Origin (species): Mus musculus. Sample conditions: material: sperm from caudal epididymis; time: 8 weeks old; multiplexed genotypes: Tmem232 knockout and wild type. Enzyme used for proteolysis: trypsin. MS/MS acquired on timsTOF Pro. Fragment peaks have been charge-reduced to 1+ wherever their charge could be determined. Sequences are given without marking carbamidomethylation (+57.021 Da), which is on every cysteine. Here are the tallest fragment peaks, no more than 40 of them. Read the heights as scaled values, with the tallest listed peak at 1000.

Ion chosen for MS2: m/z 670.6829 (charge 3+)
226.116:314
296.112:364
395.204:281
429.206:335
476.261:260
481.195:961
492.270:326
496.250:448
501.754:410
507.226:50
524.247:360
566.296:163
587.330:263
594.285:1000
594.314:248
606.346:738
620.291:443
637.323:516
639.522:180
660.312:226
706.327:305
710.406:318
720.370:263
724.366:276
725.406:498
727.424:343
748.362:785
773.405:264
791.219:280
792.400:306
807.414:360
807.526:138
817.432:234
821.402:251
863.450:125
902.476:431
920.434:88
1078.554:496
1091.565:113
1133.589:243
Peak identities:
| m/z | ion |
|---|---|
| 226.116 | int(PGA) |
| 395.204 | y7-H2O++ |
| 481.195 | b4 |
| 492.270 | y4 |
| 587.330 | y11-H2O++ |
| 594.285 | b5 |
| 720.370 | y6 |
| 748.362 | b7 |
| 807.414 | y7 |
| 902.476 | y8-H2O |
| 1078.554 | y10 |
Best candidate: HLDDLPGALSALSDLHAHK (prob. 90%)
Bonds covered: 7 of 18 | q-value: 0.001 | Precursor neutral mass: 2009.027 Da